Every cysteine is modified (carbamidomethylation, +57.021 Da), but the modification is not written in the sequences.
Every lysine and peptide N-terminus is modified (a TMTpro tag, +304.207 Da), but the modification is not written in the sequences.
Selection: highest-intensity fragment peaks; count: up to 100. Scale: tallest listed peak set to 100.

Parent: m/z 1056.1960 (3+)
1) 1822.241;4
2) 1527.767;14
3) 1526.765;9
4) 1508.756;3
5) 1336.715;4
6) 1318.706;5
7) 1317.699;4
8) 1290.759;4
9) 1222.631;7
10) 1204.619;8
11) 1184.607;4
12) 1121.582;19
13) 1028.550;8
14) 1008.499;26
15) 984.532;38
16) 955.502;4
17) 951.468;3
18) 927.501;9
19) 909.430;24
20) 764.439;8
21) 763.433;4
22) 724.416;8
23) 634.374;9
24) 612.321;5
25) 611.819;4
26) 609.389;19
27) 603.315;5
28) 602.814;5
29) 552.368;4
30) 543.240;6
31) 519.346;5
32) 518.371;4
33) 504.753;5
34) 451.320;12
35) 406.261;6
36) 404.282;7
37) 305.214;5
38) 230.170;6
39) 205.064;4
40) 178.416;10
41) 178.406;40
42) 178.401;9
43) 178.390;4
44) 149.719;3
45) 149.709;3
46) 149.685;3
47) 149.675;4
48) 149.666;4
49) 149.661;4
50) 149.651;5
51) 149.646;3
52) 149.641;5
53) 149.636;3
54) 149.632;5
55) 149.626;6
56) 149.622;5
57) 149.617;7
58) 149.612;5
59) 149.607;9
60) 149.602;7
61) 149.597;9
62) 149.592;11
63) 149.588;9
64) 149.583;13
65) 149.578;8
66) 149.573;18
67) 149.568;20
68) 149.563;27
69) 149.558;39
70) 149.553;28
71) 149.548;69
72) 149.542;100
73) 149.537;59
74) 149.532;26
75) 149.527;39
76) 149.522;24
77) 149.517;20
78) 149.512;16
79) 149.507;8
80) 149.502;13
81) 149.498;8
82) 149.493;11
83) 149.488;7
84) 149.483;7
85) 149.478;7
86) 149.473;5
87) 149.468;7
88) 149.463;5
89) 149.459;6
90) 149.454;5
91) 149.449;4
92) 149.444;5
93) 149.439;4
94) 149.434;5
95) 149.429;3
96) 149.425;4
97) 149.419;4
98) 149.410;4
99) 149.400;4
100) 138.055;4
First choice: TIDCDVITLM[Oxidation]GTPSGTAEPYDGTK
Chance of being right: 0.99
Chemical formula: C123[13C]14H222N28[15N]4O48S2
Calculated mass: 3165.5707 Da
Mass error: -1.4 ppm
Bond coverage: 14 of 23
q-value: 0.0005
Neutral mass: 3165.566 Da
Order taken from the database: C4-D5, L9-T12, P13-T16, A17-E18, P19-Y20
Ions assigned: 984.532 is y6, 1008.499 is b6, 909.430 is b5, 609.389 is y3, 1121.582 is b7, 1527.767 is y12 M+1, 451.320 is y1, 634.374 is b3, 1526.765 is y12, 1204.619 is b8-H2O, 724.416 is y4, 1222.631 is b8, 406.261 is b1, 1318.706 is b9-H2O M+1, 305.214 is whole tag, 519.346 is b2, 552.368 is y2, 1184.607 is y8, 1317.699 is b9-H2O, 1508.756 is y12-H2O

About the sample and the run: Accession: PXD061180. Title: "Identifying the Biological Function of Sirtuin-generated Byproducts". Species of origin: Homo sapiens. Experimental condition: strain: HCT116; material: cell lysate; extract: soluble fraction after 48-58 °C heat gradient; multiplexed treatments: water control, O-acetyl-ADP-ribose, ADP-ribose, nicotinamide, NAD, AMP (1 mM each). Proteolysis: trypsin. The instrument in this experiment was Orbitrap Fusion Lumos; ions were fragmented by HCD.